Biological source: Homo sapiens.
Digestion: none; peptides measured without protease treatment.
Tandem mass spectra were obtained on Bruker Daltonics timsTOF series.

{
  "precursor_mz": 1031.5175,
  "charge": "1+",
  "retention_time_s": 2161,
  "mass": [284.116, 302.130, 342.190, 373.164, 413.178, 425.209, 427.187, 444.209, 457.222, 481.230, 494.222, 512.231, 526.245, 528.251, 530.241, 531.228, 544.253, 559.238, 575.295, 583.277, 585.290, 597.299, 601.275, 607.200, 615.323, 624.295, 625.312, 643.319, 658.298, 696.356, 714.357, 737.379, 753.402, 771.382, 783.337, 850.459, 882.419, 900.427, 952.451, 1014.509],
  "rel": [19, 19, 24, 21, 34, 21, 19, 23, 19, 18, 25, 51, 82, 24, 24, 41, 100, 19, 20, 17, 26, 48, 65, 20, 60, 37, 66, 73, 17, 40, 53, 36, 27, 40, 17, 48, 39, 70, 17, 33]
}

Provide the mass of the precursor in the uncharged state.
1030.510 Da, from (m/z − 1.00728) × 1.

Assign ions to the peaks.
y6 at 575.295, b4 at 457.222, b5 +S at 544.253, b6 +V at 643.319, b7 +A at 714.357, b8 +G at 771.382, b5-18 at 526.245, b6-18 at 625.312, a6 at 615.323, int. VDS-18 at 284.116, int. VDS at 302.130, int. DSVA at 373.164

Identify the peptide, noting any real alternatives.
1. IEVDSVAGEL | almost certain

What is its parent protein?
AT-rich interactive domain-containing protein 4B (ARID4B, Q4LE39), residues 1069 to 1078.